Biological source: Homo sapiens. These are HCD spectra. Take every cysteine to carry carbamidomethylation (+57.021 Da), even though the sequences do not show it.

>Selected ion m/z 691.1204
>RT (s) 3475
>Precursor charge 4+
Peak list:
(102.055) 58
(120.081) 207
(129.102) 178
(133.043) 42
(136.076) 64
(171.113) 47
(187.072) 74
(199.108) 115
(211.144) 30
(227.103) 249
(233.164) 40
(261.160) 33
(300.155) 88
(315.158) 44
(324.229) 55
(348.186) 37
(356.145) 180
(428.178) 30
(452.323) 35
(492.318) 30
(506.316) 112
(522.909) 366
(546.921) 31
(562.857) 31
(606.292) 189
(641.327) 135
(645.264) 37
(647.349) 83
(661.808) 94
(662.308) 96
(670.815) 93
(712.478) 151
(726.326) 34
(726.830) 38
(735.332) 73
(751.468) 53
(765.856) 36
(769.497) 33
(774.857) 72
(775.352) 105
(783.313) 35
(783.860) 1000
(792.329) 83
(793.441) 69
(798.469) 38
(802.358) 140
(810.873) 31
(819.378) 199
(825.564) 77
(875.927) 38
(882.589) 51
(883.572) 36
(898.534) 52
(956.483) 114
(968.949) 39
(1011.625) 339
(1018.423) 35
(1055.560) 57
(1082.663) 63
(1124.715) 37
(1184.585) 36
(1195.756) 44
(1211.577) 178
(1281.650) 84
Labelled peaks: y12++ (670.815) | y14++ (783.860) | y14+++ (522.909) | y15++ (819.378) | y16++ (875.927) | y18++ (968.949) | b2 (261.160) | b6 (712.478) | b7 (825.564) | b8 (882.589) | b9 (1011.625) | b9++ (506.316) | b10 (1124.715) | b10++ (562.857) | b11 (1195.756) | y12-H2O++ (661.808) | y12-NH3++ (662.308) | y13-NH3++ (726.830) | y14-H2O++ (774.857) | y14-NH3++ (775.352) | y15-NH3++ (810.873) | a2 (233.164) | internal IG (171.113) | internal GE (187.072) | internal PE-CO (199.108) | internal PL (211.144) | internal PE (227.103) | internal IGE (300.155) | internal PLL (324.229) | internal PEE (356.145) | internal PSQD (428.178) | internal LKPL (452.323) | imm. E (102.055) | imm. F (120.081)
Ranked matches:
1. FLKPLLIGELAPEEPSQDHGKN[Deamidated]SKI (confidence 55%)
2. FLKPLLIGELAPEEPSQ[Deamidated]DHGKNSKI (confidence 35%)
The site of the modification is ambiguous.
Protein match: Acyl-CoA 6-desaturase (FADS2, O95864)